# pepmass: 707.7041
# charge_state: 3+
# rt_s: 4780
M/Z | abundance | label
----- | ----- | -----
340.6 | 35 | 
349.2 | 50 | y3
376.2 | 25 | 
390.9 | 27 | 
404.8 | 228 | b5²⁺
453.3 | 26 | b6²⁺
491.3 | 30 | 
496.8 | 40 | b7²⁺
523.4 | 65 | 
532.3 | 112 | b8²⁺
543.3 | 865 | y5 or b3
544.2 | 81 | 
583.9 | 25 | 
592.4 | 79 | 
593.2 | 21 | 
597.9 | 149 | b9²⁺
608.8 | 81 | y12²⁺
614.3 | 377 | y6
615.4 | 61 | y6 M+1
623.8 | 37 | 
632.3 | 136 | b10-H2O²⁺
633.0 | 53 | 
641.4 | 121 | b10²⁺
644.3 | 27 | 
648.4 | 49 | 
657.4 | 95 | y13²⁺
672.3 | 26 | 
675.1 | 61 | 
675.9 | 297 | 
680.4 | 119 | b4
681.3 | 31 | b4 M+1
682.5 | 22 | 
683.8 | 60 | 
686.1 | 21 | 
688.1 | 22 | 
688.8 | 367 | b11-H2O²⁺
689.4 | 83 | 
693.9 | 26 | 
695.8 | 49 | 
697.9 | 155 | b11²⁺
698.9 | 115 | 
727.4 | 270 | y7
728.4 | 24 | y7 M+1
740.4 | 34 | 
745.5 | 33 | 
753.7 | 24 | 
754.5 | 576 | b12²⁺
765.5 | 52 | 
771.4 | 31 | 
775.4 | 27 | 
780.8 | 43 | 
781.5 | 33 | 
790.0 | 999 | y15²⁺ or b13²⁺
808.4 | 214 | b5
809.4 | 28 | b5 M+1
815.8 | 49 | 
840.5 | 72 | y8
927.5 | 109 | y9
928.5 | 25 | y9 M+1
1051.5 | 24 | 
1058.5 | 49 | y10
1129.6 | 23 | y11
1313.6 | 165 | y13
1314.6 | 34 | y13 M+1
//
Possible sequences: {"(tmt)-SPEHQPSAMSLLAPPSSR": "secure"}
Monoisotopic mass: 2120.0887 Da | Precursor mass error: +0.8 ppm | Explained intensity: 77% | Bond coverage: 10 of 17 | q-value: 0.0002 | Source protein: Citron Rho-interacting kinase (CIT, O14578) | Residues whose order the peaks leave open: S1-H4, A13-P15, S16-R18

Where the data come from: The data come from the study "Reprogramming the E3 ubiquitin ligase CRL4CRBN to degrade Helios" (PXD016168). Sample source (organism): Homo sapiens. The sample: run type: fraction series; strain: Jurkat; material: cells; health: T-cell acute lymphoblastic leukemia cell line; time: 4 hours; tmt channels: vehicle (DMSO) x3, ALV1 1 µM, ALV2 1 µM; fraction: 7. The peptides result from digestion with trypsin. Spectra were recorded on Orbitrap Fusion Lumos using CID fragmentation. Low-resolution MS/MS; allow 0.5 m/z on fragment masses.